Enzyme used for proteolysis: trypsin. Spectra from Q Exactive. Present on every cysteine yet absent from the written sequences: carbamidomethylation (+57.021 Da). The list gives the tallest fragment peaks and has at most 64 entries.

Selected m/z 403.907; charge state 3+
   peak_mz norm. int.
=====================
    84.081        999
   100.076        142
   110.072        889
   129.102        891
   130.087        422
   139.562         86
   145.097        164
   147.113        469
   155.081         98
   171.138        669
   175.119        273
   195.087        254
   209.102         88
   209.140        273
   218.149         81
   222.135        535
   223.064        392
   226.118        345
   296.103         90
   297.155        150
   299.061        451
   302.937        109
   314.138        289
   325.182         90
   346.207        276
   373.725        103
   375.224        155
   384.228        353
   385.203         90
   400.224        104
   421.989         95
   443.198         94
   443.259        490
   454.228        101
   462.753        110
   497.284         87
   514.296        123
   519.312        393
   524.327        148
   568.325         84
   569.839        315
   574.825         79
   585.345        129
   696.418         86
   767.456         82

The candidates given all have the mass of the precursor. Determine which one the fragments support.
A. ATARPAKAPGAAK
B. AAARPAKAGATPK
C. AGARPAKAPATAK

The answer is A, ATARPAKAPGAAK. A count of matched b and y ions gives 15 for A, 2 for B and 3 for C.

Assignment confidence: almost certain
Fragment matches: 84.081 [Imm-K-NH3], 129.102 [y1-H2O], 130.087 [y1-NH3], 145.097 [y3 2+], 147.113 [y1], 155.081 [b2-H2O], 218.149 [y2], 222.135 [y5 2+], 226.118 [b3-H2O], 297.155 [internal APGA], 346.207 [y4], 375.224 [b8-H2O 2+], 384.228 [b8 2+], 400.224 [b4], 443.259 [y5], 497.284 [b5], 514.296 [y6], 519.312 [y11 2+], 568.325 [b6], 569.839 [y12 2+], 696.418 [b7], 767.456 [b8]